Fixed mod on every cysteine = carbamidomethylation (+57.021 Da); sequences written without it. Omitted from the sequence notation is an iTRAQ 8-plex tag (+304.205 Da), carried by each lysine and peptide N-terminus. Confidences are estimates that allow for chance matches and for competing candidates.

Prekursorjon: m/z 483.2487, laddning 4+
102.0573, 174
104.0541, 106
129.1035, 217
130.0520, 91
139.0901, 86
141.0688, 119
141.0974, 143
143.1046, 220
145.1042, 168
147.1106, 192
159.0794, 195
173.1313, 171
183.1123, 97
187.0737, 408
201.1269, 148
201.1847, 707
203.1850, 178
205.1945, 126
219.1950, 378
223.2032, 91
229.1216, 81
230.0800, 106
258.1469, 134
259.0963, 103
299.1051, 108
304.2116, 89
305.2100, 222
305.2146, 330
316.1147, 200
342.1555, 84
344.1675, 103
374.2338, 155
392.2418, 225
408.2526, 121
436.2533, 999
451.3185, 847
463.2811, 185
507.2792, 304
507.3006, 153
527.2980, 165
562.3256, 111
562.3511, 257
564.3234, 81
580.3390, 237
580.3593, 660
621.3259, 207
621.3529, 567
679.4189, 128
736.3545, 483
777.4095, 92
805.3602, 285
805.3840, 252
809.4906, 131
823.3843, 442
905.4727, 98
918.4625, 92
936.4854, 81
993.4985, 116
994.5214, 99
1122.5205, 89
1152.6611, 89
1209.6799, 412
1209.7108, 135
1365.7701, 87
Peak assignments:
451.3185 y1 +K
580.3593 y2 +E
679.4189 y3 +V
994.5214 y6 +GEE
436.2533 b1 +M
507.2792 b2 +A
621.3259 b3 +N
736.3545 b4 +D
823.3843 b5 +S
936.4854 b6 +I
993.4985 b7 +G
1122.5205 b8 +E
562.3511 y2-18
805.3840 b5-18
918.4625 b6-18
408.2526 a1
104.0541 imm. M
305.2100 cleaved tag
Interpretation: MANDSIGEEVEK 99%
Mods: only the fixed ones
Chemical formula: C67[13C]14H136N20[15N]2O29S
Precursor mass error: -16.4 ppm
Explained intensity: 39%
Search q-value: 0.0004
Measured neutral mass: 1928.966 Da
Further peaks fit a co-eluting peptide: SATGVGVMLSDRK/4 at m/z 483.02, with b2 463.2811, b3 564.3234, y7 1152.6611, y8 1209.6799, y10 1365.7701

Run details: The biological source of the sample is Arachis hypogaea. Proteins were proteolysed with trypsin. The data come from TripleTOF 5600.